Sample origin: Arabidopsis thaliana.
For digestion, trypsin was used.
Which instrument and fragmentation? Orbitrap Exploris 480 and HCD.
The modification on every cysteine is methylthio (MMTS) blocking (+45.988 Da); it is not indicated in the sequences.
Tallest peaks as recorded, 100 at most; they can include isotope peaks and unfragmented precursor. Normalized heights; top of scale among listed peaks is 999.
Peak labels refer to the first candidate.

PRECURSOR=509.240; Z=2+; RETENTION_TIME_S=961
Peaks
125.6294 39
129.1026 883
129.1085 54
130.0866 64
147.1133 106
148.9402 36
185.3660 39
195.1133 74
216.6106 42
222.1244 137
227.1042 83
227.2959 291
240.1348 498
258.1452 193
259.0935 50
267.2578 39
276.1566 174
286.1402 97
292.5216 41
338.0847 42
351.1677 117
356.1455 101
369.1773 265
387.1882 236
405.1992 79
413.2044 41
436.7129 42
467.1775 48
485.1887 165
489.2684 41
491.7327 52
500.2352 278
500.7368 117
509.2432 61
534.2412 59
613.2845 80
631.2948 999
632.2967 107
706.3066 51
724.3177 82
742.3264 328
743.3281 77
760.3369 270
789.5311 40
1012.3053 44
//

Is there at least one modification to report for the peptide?
No, none to report.

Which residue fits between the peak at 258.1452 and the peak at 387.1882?
Observed 129.0430, residue mass 129.0426, matched to glutamate (E).

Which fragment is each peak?
y1 at 147.1133 | y2 at 276.1566 | y3 at 405.1992 | y4 at 534.2412 | y5 at 631.2948 | y6 at 760.3369 | b2 at 258.1452 | b3 at 387.1882 | b5 at 613.2845 | b6 at 742.3264 | y1-H2O at 129.1026 | y1-NH3 at 130.0866 | b2-H2O at 240.1348 | b3-H2O at 369.1773 | b6-H2O at 724.3177 | p-H2O^2+ at 500.2352 | p^2+ at 509.2432 | internal-EP at 227.1042 | internal-EE at 259.0935 | internal-EPE at 356.1455 | internal-EPEE at 485.1887 | p-H2O^2+ isotope at 500.7368 | y5 isotope at 632.2967 | b6 isotope at 743.3281

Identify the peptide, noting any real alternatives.
EKEPEEEK [0.99]

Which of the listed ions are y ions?
y1, y2, y3, y4, y5 and y6.

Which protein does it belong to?
Nucleolar complex-associated protein 2 (NOC2, Q9ZPV5), residues 664 to 671; number of other genes with the same peptide: 1.

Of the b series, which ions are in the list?
b2, b3, b5 and b6.

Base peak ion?
The ion y5 accounts for m/z 631.2948: the last 5 residues (PEEEK), charge 1+.